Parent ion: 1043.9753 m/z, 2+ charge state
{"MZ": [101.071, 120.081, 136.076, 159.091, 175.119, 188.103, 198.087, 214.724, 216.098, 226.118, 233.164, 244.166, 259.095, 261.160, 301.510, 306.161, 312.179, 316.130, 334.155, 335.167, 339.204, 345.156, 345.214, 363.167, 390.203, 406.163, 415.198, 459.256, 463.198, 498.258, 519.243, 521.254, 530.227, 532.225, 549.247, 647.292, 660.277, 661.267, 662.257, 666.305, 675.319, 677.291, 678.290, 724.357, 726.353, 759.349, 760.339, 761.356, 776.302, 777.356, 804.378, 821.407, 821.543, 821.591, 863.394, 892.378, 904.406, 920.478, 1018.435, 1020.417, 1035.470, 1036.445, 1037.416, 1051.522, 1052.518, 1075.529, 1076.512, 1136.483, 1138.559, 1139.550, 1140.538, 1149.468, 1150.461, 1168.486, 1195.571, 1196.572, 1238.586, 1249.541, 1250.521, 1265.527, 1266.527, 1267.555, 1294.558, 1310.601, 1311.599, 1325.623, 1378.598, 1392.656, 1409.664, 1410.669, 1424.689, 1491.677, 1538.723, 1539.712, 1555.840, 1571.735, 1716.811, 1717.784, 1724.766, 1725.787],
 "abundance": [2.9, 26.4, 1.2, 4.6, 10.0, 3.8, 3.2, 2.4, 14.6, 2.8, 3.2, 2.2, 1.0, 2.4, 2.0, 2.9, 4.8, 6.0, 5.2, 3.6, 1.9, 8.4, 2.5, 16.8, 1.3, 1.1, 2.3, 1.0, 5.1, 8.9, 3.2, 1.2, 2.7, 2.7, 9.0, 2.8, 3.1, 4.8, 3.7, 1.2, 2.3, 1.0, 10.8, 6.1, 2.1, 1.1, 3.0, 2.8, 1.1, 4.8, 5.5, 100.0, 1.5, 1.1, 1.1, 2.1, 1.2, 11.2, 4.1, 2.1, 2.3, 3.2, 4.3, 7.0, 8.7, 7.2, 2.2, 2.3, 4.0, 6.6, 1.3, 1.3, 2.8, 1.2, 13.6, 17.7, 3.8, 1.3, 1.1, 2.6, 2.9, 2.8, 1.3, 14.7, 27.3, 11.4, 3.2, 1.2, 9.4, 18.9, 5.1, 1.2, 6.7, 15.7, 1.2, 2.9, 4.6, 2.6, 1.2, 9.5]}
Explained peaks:
175.119,y1 +R
312.179,y2 +H
498.258,y3 +W
724.357,y5 +PE
821.407,y6 +P
920.478,y7 +V
1051.522,y8 +M
1138.559,y9 +S
1195.571,y10 +G
1310.601,y11 +D
1409.664,y12 +V
1538.723,y13 +E
1724.766,y14 +W
216.098,b2 +NT
363.167,b3 +F
549.247,b4 +W
678.290,b5 +E
777.356,b6 +V
892.378,b7 +D
1036.445,b9 +GS
804.378,y6-NH3
647.292,y11-NH3²⁺
1392.656,y12-NH3
761.356,y13-NH3²⁺
198.087,b2-H2O
345.156,b3-H2O
532.225,b4-NH3
660.277,b5-H2O
661.267,b5-NH3
759.349,b6-H2O
760.339,b6-NH3
1018.435,b9-H2O
1149.468,b10-H2O
1150.461,b10-NH3
1249.541,b11-NH3
188.103,a2
335.167,a3
521.254,a4
1035.470,prec-NH3²⁺
306.161,internal-FW-CO
316.130,internal-WE
334.155,internal-FW
415.198,internal-WEV
463.198,internal-FWE
530.227,internal-WEVD
120.081,Imm-F
159.091,Imm-W
1052.518,y8 13C
1196.572,y10 13C
Peptide: NTFWEVDGSMVPPEWHR
P(correct): 0.99
Formula: C95H131N25O27S | Precursor mass error: -0.3 ppm | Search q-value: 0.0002 | Source protein: NADH dehydrogenase [ubiquinone] 1 alpha subcomplex subunit 12 (NDUFA12, F1NW95) | Organism: Gallus gallus | Neutral mass: 2085.936 Da | Residues the ladder does not order: N1-T2, P13-E14

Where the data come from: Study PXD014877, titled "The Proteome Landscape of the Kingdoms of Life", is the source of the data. Experimental condition: organism: Gallus gallus; fraction: high-pH fraction 7. The peptides result from digestion with trypsin. Mass spectrometer: Q Exactive. Fragmentation method: HCD.